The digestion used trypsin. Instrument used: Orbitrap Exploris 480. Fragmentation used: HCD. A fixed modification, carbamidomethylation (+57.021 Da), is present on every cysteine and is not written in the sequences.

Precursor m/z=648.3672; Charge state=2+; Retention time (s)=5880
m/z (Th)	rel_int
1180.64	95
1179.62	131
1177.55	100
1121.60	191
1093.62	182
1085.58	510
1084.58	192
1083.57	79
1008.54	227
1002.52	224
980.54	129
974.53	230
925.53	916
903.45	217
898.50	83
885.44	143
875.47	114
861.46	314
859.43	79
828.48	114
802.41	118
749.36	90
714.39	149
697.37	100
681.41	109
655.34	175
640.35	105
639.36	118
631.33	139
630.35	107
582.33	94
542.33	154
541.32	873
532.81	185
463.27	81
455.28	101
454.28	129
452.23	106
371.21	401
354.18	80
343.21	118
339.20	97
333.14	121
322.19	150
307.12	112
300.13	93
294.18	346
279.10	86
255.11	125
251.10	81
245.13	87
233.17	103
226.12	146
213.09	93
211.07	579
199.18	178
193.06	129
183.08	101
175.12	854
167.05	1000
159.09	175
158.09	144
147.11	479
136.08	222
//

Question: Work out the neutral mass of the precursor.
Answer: 1294.720 Da, obtained as 2 × (m/z − 1.00728).

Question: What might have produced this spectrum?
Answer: {"VDRPFVFFIR": "firm, 99%"}

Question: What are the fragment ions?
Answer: y1 at 175.12 | y4 at 582.33 | y5 at 681.41 | y6 at 828.48 | y7 at 925.53 | y7²⁺ at 463.27 | y8²⁺ at 541.32 | b3 at 371.21 | b6 at 714.39 | b7 at 861.46 | b8 at 1008.54 | b9 at 1121.60 | y1-NH3 at 158.09 | y8-NH3²⁺ at 532.81 | y9-NH3 at 1179.62 | b3-NH3 at 354.18 | b6-NH3 at 697.37 | a3 at 343.21 | a8 at 980.54 | a9 at 1093.62 | precursor-H2O²⁺ at 639.36

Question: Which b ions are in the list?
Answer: b3, b6, b7, b8 and b9.

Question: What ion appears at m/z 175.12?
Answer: Peak at m/z 175.12, assigned y1: the last residue (R), charge 1+.